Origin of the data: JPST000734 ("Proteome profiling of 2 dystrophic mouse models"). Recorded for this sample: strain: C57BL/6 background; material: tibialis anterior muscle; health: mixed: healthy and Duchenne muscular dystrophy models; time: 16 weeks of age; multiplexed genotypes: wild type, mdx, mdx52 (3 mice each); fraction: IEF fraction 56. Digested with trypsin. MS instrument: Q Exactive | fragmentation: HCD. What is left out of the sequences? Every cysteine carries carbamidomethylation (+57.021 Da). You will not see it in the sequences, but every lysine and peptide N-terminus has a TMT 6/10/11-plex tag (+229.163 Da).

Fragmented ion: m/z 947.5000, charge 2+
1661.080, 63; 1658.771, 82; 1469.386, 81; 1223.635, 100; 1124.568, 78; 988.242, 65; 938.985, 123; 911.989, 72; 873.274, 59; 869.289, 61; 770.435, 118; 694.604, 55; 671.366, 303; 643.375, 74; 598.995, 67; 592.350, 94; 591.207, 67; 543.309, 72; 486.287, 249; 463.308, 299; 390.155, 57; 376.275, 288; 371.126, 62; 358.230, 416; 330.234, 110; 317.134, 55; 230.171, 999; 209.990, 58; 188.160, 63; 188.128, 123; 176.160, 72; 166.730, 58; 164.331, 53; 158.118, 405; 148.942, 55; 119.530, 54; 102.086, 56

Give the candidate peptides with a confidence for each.
QQGQVTSNTEESK
Reliability: 99%
Other candidates: none

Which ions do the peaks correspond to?
230.17 whole tag; 330.23 a1; 358.23 b1; 376.28 y1; 463.31 y2; 486.29 b2; 543.31 b3; 592.35 y3; 643.38 a4; 671.37 b4; 770.44 b5; 938.99 precursor-NH3++; 1124.57 y8; 1223.64 y9

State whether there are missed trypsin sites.
Missed sites: 0.

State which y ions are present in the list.
y1, y2, y3, y8 and y9.